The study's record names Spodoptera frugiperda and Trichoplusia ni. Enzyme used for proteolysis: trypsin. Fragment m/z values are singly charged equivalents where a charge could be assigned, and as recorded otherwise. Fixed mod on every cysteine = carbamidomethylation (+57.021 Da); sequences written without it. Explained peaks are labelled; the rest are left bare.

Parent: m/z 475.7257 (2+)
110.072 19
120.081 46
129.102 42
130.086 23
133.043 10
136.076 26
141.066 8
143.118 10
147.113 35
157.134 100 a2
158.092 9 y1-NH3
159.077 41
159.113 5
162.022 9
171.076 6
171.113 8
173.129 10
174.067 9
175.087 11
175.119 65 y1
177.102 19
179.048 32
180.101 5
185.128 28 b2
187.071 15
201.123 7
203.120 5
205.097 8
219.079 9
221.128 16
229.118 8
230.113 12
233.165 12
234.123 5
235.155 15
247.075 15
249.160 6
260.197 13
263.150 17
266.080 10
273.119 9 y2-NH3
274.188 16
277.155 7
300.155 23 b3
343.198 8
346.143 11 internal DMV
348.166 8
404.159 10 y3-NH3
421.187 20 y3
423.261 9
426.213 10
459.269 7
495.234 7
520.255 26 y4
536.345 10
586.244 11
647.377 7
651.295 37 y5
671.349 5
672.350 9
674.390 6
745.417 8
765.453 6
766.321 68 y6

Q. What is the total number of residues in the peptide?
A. Its length is 8 residues.

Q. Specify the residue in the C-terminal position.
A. It is arginine (R).

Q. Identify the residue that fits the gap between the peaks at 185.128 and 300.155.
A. The difference is 115.027, which corresponds to aspartate (D), residue mass 115.027.

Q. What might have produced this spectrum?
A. ALDMVMDR
Probability: 99%

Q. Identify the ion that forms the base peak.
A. The signal at m/z 157.134 corresponds to a2, namely the first 2 residues (AL), charge 1+, minus CO.